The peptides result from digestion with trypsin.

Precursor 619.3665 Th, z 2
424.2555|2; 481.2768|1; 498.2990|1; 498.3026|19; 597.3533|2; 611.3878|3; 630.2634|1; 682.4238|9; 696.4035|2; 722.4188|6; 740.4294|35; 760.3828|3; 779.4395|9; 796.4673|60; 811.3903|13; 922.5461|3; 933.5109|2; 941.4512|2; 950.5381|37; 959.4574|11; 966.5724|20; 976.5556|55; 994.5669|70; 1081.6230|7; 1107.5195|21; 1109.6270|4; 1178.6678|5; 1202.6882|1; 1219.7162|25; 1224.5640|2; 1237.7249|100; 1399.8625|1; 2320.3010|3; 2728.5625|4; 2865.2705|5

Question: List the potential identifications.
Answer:
#1 RLIDIANPTPK | very strong

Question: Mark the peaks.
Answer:
740.43  y7
1081.62  y10
498.30  b4
611.39  b5
682.42  b6
796.47  b7
994.57  b9
424.26  y4-H2O
722.42  y7-H2O
950.54  y9-H2O
481.28  b4-NH3
779.44  b7-NH3
976.56  b9-H2O
966.57  a9
1237.72  prec

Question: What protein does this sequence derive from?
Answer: Small ribosomal subunit protein uS10 (rpsJ, Q18CF6), residues 73 to 83.

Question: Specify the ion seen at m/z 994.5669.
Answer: The peak at m/z 994.5669 belongs to b9, i.e. the first 9 residues (RLIDIANPT), charge 1+.

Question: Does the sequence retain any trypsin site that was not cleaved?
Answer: 1 found, after R1.